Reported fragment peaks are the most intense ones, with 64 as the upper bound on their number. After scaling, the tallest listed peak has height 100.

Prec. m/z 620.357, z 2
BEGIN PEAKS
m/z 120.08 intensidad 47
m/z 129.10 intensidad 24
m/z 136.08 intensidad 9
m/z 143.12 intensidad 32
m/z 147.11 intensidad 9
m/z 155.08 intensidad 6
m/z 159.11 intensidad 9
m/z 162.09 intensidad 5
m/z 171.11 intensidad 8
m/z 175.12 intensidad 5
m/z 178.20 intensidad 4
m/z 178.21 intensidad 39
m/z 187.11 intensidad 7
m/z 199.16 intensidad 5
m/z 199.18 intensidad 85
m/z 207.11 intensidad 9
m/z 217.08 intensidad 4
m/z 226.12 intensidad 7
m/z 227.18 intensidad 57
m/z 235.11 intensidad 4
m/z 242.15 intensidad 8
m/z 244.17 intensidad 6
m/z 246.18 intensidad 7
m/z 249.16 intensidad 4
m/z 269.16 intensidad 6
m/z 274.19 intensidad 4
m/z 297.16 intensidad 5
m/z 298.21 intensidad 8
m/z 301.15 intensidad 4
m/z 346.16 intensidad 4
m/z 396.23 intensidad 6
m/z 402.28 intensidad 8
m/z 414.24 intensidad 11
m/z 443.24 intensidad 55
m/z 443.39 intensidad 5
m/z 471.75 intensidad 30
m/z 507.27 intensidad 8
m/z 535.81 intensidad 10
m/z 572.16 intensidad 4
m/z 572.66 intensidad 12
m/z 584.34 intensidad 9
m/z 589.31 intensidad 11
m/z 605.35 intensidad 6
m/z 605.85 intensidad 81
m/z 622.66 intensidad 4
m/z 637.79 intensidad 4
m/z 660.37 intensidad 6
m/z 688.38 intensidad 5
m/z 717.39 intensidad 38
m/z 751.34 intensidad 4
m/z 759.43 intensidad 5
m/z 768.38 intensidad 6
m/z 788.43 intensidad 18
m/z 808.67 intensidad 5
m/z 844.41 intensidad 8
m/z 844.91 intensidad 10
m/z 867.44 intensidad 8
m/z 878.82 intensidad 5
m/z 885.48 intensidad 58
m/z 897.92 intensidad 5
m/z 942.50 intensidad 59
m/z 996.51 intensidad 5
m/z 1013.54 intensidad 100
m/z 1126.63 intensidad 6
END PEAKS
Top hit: ILAGPAGNSNVVK (0.99)
Modifications: none | Elemental formula: C54H94N16O17 | Monoisotopic mass: 1238.6983 Da | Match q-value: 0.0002 | From protein: von Willebrand factor (VWF, A0A1D5R0L5) | Position in protein: 1964-1976 | Organism: Macaca mulatta | Neutral mass: 1238.699 Da
Peaks accounted for: 1013.54 y11+; 199.18 a2+; 942.50 y10+; 885.48 y9+; 227.18 b2+; 443.24 y9++; 717.39 y7+; 471.75 y10++; 129.10 y1-H2O+; 788.43 y8+; 147.11 y1+; 242.15 LAG internal; 507.27 y11++; 298.21 b3+; 226.12 AGP internal; 246.18 y2+; 1126.63 y12+; 660.37 y6+; 155.08 GP internal; 996.51 y11-NH3+; 297.16 AGPA internal; 301.15 SNV internal

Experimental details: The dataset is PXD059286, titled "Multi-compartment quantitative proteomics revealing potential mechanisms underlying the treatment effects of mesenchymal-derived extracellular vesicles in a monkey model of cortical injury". Organism: Macaca mulatta. Sample details: material: depleted plasma; health: cortical injury of primary motor cortex; time: 14 days after injury (before second infusion). Digestion: trypsin. The peptide ions were fragmented by HCD; the mass spectrometer was Orbitrap Fusion Lumos.